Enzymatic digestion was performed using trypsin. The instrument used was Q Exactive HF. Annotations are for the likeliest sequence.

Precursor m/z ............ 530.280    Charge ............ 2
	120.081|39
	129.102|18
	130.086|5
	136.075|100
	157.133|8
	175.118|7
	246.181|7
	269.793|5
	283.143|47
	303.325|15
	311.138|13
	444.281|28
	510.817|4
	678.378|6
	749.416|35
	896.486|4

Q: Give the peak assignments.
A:
| m/z | ion |
|---|---|
| 246.18 | y2 |
| 444.28 | y4 |
| 678.38 | y6 |
| 749.42 | y7 |
| 896.49 | y8 |
| 311.14 | b2 |
| 129.10 | y1-H2O |
| 130.09 | y1-NH3 |
| 283.14 | a2 |
| 120.08 | imm(F) |
| 136.08 | imm(Y) |

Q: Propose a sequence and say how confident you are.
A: YFASFPTVK (confidence 0.99)

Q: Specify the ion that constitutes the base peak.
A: The annotation at m/z 136.075 is imm(Y), which stands for the immonium ion of tyrosine.

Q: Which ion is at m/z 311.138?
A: The peak at m/z 311.138 belongs to b2, i.e. the first 2 residues (YF), charge 1+.

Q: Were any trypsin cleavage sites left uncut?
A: None.